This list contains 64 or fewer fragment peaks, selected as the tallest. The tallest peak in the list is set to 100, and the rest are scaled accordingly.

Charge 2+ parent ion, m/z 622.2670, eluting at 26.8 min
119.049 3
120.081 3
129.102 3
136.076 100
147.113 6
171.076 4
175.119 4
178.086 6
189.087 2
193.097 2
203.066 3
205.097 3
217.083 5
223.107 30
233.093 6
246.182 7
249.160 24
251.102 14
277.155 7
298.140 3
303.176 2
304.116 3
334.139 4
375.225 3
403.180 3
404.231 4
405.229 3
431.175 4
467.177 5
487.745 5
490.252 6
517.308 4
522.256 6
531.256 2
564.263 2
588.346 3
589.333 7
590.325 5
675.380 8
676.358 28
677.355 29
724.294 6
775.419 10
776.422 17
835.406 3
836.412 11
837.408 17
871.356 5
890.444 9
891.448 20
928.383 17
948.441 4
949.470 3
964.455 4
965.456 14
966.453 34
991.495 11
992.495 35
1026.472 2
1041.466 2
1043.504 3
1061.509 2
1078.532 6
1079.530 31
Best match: N(+0.98)SLGFC(+57.02)DTNSK (0.90)
Modified residues: deamidation on N1 and carbamidomethylation on C6; Matched intensity: 8%; Bond coverage: 6 of 10; Protein's organism: Rattus norvegicus; Neutral mass: 1242.519 Da
Explained peaks:
120.081: imm F
129.102: y1-H2O
147.113: y1
203.066: b2
298.140: b3-H2O
564.263: y5
724.294: y6
871.356: y7
928.383: y8
1041.466: y9

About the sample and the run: The sample under study is from Rattus norvegicus. Sample details: material: decellularized polycaprolactone fiber reinforced biotube. The proteins underwent trypsin digestion. Spectra from Orbitrap Fusion, fragmentation method HCD.